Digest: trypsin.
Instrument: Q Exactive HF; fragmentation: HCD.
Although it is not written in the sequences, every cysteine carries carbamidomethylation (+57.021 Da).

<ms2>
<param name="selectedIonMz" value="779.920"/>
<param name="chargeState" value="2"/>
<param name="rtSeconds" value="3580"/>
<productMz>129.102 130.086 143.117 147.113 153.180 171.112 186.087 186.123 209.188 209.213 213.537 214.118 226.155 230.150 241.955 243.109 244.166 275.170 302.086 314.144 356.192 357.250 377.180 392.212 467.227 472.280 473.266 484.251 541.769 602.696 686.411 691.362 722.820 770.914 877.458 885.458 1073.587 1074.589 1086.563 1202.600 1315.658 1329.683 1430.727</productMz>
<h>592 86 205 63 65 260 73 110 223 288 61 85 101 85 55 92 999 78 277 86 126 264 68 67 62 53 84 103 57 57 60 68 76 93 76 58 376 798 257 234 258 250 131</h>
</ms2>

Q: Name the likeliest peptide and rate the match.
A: KTTAAGDVETIDLPK
Reliability: 99%

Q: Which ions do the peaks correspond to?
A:
  244.166 y2
  129.102 y1-H2O
  357.250 y3
  1315.658 b13
  1086.563 y10
  1329.683 y13
  1202.600 b12
  1430.727 y14
  226.155 y2-H2O
  770.914 parent-H2O^2+
  130.086 y1-NH3
  230.150 b2
  473.266 b5
  147.113 y1
  686.411 y6
  472.280 y4

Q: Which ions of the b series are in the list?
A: b2, b5, b12 and b13.